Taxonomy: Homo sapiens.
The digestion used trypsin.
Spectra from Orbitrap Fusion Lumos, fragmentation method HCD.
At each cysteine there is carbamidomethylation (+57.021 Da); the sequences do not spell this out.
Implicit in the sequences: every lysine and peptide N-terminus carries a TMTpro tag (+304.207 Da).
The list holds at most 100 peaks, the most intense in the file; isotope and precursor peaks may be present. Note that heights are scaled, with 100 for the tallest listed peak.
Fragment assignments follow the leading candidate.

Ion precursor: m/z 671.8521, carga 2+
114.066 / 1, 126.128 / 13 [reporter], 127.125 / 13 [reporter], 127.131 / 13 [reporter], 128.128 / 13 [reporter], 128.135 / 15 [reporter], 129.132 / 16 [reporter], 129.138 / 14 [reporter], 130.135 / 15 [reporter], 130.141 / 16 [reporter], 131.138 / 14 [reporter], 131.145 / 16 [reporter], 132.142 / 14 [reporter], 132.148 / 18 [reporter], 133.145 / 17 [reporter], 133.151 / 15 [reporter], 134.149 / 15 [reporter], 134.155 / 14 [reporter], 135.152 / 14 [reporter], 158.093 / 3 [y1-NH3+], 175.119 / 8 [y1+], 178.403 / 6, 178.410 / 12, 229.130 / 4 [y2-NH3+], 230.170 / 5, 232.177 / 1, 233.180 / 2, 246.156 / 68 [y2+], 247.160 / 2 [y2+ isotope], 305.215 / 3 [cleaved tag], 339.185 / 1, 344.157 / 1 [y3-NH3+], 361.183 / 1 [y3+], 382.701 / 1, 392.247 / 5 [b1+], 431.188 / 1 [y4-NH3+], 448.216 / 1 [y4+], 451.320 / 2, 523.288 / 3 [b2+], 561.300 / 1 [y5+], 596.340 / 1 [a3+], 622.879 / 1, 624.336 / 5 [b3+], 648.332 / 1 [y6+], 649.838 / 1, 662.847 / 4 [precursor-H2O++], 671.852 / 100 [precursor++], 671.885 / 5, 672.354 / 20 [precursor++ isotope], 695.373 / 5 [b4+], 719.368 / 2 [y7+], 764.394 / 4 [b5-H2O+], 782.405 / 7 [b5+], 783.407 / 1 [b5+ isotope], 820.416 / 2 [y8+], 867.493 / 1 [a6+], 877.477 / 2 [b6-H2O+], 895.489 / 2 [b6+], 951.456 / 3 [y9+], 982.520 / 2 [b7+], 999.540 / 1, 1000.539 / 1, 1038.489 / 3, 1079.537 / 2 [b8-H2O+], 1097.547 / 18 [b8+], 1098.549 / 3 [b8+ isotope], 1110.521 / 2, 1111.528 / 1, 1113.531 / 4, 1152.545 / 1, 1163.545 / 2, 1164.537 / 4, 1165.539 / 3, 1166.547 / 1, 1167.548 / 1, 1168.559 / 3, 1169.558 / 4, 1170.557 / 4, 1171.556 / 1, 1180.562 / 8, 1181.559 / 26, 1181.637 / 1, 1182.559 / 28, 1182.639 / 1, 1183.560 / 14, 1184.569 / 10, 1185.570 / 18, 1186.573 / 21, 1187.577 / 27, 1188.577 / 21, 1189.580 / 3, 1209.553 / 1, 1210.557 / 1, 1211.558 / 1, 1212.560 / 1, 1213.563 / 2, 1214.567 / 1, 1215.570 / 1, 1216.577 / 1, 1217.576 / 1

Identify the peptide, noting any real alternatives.
SMTASLSDAR (99%)

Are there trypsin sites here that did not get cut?
None.

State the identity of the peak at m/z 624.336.
m/z: 624.336 | Ion: b3+ | Description: the first 3 residues (SMT), charge 1+